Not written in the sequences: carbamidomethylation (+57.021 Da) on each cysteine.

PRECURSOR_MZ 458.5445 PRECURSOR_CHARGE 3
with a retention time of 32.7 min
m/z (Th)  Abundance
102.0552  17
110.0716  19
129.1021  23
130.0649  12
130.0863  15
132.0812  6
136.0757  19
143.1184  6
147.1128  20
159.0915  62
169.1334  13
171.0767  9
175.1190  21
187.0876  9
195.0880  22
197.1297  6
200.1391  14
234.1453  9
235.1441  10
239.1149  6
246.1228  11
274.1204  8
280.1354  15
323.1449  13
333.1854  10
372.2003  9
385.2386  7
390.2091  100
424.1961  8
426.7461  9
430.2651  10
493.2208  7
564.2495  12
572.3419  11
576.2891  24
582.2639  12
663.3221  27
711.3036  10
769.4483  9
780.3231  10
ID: GHQTSAESWGTGR, near certain
PTMs: none
Formula: C56H84N20O21
Calculated mass: 1372.6120 Da
Error: -0.2 ppm
Intensity explained: 65%
Neutral mass: 1372.612 Da
Peptide ends: one end was not made by the enzyme
Residues the ladder does not order: G1-H2, S5-A6, T11-G12
Fragment annotation:
* 390.21 = y4
* 159.09 = immonium W
* 663.32 = y6
* 576.29 = y5
* 195.09 = b2
* 175.12 = y1
* 110.07 = immonium H
* 102.06 = immonium E
* 280.14 = y5-NH3++
* 323.14 = b3
* 564.25 = b6-H2O
* 582.26 = b6
* 246.12 = internal SW-CO
* 333.19 = y3
* 780.32 = b8-H2O
* 711.30 = b7
* 372.20 = y4-H2O
* 274.12 = internal SW
* 424.20 = b4
* 493.22 = b5-H2O

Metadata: Digestion protease: trypsin. The fragments were produced by HCD.